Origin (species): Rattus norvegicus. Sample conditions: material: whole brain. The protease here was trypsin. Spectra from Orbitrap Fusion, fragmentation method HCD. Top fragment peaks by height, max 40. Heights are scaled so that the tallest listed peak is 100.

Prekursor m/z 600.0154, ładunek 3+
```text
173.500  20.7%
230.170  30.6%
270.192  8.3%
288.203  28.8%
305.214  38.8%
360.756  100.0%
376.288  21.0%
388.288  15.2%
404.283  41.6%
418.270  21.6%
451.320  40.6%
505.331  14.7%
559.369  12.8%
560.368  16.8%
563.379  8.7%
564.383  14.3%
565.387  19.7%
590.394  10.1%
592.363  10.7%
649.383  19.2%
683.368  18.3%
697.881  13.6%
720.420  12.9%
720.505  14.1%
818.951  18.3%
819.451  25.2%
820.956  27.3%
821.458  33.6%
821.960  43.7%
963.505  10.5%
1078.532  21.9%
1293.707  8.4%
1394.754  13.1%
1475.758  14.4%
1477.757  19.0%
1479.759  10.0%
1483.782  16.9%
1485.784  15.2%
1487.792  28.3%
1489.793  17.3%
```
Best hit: (tmtpro)-VTSGAQDDLRK(tmtpro)
Confidence: 99%
Modified residues: a TMTpro tag on the N-terminus and a TMTpro tag on K11; Formula: C64[13C]14H134N18[15N]4O25; Bond coverage: 8 of 10; Organism: Rattus norvegicus; Stretches of unproven order: Q6-D7, L9-R10
Peak identities:
360.756 → y3++
404.283 → b1
451.320 → y1
305.214 → intact tag
1078.532 → b8
418.270 → y4++
376.288 → a1
649.383 → b4
505.331 → b2
720.505 → y3
697.881 → y10++
1394.754 → y10
720.420 → b5
592.363 → b3
963.505 → b7
590.394 → y2-NH3
1293.707 → y9
270.192 → internal-LR